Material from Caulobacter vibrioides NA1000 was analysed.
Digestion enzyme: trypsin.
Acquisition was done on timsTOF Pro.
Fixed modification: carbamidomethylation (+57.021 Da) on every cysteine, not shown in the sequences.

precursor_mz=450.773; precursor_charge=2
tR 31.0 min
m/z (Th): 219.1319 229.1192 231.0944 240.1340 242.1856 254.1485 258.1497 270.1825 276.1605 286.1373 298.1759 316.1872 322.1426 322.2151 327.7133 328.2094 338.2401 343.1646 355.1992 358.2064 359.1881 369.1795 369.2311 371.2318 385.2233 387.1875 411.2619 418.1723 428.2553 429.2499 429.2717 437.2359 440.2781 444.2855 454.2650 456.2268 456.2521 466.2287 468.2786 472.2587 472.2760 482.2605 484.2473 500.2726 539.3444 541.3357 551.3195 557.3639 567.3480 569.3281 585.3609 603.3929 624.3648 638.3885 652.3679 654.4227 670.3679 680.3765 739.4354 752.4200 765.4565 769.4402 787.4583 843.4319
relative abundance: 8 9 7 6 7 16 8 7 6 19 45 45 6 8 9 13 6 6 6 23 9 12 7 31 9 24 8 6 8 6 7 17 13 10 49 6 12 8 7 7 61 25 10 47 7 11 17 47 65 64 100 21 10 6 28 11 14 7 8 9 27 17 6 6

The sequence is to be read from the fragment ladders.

Precursor (2+) at m/z 450.773: neutral mass 899.531 Da.

y ions, from the C-terminus, starting at water plus a proton (19.018):
y2 219.1319: +200.1141 = possibly L/I + S, or T + V
y3 316.1872: +97.0553 = P
y4 429.2717: +113.0845 = L/I
y? 787.4583: +358.1866 = a stretch of undetermined residues
Remaining mass between the last y ion and MH+: 113.08 = L/I

b series, N-terminal end first, starting from the mass of a proton (1.007):
b2 242.1856: +241.1783 = possibly K + L/I
b3 371.2318: +129.0462 = E
b4 472.2760: +101.0442 = T
b5 585.3609: +113.0849 = L/I
Step from the final b ion to the whole peptide (MH+ - H2O): 297.17 = a stretch of undetermined residues

Joining the ladders at b 242.1856 and y 787.4583: 128.10 = K

Reading, N- to C-terminus: LKETLP[200.1141 Da] (unresolved stretches are given as masses). Any L could be I.

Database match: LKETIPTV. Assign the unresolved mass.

- TV: calculated 200.116, observed 200.1141
The peptide's calculated mass is 899.533 Da.

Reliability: 99%
Explained peaks:
b5: 585.3609
b5-H2O: 567.3480
b4: 472.2760
b4-H2O: 454.2650
a5: 557.3639
y3: 316.1872
y3-H2O: 298.1759
b3: 371.2318
b7-H2O: 765.4565
y7-H2O: 769.4402
a4: 444.2855
y7-H2O²⁺: 385.2233
y2: 219.1319
y4-H2O: 411.2619
y4: 429.2717
b2: 242.1856
y7: 787.4583